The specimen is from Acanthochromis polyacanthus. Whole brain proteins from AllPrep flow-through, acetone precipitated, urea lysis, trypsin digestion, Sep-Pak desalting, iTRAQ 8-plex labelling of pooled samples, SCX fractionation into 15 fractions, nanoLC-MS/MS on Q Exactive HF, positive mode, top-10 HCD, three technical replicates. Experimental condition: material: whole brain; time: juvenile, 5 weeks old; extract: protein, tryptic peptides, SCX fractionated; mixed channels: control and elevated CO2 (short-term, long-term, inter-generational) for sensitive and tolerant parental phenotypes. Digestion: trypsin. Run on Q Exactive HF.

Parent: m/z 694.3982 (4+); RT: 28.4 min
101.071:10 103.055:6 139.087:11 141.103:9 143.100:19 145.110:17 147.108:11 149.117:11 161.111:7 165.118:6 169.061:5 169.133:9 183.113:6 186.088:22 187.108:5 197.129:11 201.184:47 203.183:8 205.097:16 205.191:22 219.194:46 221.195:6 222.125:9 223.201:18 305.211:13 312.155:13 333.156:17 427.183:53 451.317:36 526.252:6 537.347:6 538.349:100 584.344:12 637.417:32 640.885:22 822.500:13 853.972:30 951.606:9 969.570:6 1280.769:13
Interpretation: (itraq8)-K(itraq8)VDSELPVDDVFGQVSK(itraq8) 0.99
Mods: an iTRAQ 8-plex tag on the N-terminus, an iTRAQ 8-plex tag on K1 and an iTRAQ 8-plex tag on K17
Calculated monoisotopic mass: 2773.5630 Da
Cleavages seen: 9 of 16
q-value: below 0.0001
Neutral mass: 2773.564 Da
Order not fixed by the main ion series: K1-D3, S4-E5, P7-D10, G13-Q14
Assigned peaks:
| m/z | ion |
|---|---|
| 451.317 | y1+ |
| 538.349 | y2+ |
| 637.417 | y3+ |
| 822.500 | y5+ |
| 969.570 | y6+ |
| 951.606 | b3+ |
| 584.344 | b5++ |
| 1280.769 | b6+ |
| 640.885 | b6++ |
| 853.972 | b10++ |
| 312.155 | PVD internal |
| 333.156 | FGQ internal |
| 427.183 | PVDD internal |
| 526.252 | PVDDV internal |
| 101.071 | Q immonium |
| 305.211 | intact tag |